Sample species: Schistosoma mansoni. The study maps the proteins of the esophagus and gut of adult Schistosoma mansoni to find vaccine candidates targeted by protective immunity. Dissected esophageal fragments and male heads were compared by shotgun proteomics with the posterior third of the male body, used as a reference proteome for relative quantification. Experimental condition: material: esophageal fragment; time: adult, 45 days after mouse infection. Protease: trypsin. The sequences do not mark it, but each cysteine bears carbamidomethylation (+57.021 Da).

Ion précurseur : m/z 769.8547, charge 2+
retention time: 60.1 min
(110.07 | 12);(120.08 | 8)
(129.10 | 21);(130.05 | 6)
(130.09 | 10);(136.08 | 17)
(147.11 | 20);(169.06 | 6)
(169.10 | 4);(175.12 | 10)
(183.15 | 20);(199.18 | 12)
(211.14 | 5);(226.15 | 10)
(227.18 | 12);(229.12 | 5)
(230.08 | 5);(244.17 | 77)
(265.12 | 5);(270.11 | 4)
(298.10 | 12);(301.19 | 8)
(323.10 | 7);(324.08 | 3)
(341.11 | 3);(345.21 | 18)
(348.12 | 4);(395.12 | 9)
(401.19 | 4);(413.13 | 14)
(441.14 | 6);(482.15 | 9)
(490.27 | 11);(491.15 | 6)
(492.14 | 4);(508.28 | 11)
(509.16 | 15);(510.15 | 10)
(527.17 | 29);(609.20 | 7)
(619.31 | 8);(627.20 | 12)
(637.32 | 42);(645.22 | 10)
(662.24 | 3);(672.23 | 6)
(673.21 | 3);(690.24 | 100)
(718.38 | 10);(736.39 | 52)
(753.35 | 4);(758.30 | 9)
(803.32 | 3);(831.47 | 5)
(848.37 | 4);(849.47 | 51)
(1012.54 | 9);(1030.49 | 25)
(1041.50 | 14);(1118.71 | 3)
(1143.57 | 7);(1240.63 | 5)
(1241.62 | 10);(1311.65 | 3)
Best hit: (-17.03)-QGEDNYLVEYTPK (confident, 99%)
Formula: C69H99N15O25
Monoisotopic mass: 1537.6937 Da
Error: +0.8 ppm
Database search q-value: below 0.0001
Observed mass: 1537.695 Da
Order taken from the database: Q1-G2
Labelled peaks: 690.24 b6; 244.17 y2; 736.39 y6; 849.47 y7; 637.32 y5; 527.17 b5; 129.10 y1-H2O; 147.11 y1; 345.21 y3; 136.08 imm(Y); 509.16 b5-H2O; 413.13 b4; 298.10 b3; 490.27 y4-H2O; 508.28 y4; 510.15 b5-NH3; 130.09 y1-NH3; 226.15 y2-H2O; 718.38 y6-H2O; 395.12 b4-H2O; 1012.54 y8; 619.31 y5-H2O; 169.06 b2; 672.23 b6-H2O; 831.47 y7-H2O; 265.12 int(YT); 230.08 int(DN); 229.12 int(VE); 270.11 a3; 803.32 b7; 662.24 a6; 673.21 b6-NH3